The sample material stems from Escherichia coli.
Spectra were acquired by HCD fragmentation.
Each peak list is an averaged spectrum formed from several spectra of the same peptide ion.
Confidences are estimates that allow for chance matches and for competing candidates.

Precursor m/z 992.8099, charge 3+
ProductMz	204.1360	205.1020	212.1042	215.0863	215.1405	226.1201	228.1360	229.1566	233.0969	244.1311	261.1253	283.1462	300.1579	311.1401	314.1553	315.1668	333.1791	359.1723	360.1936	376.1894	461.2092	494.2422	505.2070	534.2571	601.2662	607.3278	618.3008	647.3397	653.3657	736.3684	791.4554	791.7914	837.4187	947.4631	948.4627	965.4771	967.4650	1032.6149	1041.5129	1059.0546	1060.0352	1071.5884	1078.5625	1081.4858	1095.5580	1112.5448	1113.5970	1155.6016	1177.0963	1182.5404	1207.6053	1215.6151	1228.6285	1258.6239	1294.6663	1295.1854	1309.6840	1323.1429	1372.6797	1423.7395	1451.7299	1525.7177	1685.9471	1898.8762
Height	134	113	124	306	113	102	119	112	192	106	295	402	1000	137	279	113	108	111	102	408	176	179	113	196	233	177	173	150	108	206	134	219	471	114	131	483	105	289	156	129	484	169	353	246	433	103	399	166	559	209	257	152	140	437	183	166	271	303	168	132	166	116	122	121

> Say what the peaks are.
494.24 [y4]; 607.33 [y5 +I]; 736.37 [y6 +E]; 837.42 [y7 +T]; 965.48 [y8 +Q]; 1078.56 [y9 +I]; 1207.61 [y10 +E]; 1451.73 [y12 +ML]; 1060.04 [y18(2+)]; 1095.56 [y19(2+) +A]; 1177.10 [y20(2+) +Y]; 1258.62 [y21(2+) +Y]; 1323.14 [y22(2+) +E]; 1372.68 [y23(2+) +V]; 233.10 [b2 +MT]; 461.21 [b4 +VE]; 1525.72 [b13]; 1898.88 [b16 +MLE]; 947.46 [y8-18]; 215.09 [b2-18]; 314.16 [b3-18]; 205.10 [a2]; 215.14 [int. IT]; 948.46 [y8-18 isotope]

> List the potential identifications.
MTVEYYAPARLDDMLEIQTEITSMR
Chance of being right: 0.99

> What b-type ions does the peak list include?
b2, b4, b13 and b16.

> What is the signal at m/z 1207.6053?
That's y10 at m/z 1207.6053, in other words the last 10 residues (EIQTEITSMR), charge 1+.

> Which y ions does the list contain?
y4, y5, y6, y7, y8, y9, y10, y12, y18, y19, y20, y21, y22 and y23.